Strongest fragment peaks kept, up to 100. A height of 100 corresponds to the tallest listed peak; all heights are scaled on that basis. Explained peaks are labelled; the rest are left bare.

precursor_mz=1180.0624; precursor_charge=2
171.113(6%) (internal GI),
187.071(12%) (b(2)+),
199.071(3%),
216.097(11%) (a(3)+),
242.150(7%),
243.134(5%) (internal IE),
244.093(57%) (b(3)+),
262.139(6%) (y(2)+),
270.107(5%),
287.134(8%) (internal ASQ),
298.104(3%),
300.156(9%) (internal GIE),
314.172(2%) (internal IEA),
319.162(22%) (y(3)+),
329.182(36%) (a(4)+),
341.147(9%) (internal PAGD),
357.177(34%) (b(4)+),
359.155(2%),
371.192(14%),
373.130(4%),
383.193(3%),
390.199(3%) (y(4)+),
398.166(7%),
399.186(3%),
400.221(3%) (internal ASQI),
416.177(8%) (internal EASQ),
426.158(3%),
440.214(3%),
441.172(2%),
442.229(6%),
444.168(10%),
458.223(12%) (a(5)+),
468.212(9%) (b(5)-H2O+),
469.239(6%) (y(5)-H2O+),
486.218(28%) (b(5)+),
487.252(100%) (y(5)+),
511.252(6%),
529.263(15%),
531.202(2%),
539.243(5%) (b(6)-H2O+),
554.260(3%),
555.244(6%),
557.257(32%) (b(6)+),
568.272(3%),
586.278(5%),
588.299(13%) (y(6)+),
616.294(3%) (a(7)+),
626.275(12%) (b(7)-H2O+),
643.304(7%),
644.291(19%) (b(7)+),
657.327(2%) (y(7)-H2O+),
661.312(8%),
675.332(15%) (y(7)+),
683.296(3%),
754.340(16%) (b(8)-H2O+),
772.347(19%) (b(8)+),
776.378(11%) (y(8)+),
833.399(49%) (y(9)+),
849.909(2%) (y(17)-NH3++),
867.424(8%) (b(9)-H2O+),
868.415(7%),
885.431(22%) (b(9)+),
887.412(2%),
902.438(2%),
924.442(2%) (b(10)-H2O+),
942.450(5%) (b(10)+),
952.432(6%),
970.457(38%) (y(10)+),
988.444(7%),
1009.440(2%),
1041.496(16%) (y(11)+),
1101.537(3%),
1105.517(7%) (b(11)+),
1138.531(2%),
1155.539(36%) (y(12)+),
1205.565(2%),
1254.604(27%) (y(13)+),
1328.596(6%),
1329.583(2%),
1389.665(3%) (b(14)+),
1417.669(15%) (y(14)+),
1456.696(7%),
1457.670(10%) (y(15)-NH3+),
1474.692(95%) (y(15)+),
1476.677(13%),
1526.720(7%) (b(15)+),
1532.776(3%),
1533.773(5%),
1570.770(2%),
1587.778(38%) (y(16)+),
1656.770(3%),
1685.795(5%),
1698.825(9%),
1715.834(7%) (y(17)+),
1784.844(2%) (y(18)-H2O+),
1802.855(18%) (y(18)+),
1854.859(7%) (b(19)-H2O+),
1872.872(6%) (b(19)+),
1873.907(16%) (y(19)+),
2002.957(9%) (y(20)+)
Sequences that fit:
  DAGIEASQIGYVNAHGTSTPAGDK, very strong, 99%
Chemical formula: C99H155N29O38 | Intensity explained: 82% | Bonds covered: 21 of 23 | Organism: Escherichia coli | Measured neutral mass: 2358.110 Da | Residues the ladder does not order: D1-A2, D23-K24
Another precursor seems to contribute: LQEASGGELQYDPKVYDEYR, charge 2, m/z 1180.55; its peaks: b(2)+ = 242.15, b(3)+ = 371.19, b(4)+ = 442.23, b(5)+ = 529.26, b(7)+ = 643.30

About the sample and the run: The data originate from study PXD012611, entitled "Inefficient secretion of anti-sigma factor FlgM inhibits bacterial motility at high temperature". This sample is of Escherichia coli origin. Conditions of this sample: run type: fraction series; material: cells; pool: peptides of all growth temperatures (37°C and 42°C); extract: high pH reversed-phase peptide fraction. The digestion used trypsin. The instrument in this experiment was Q Exactive.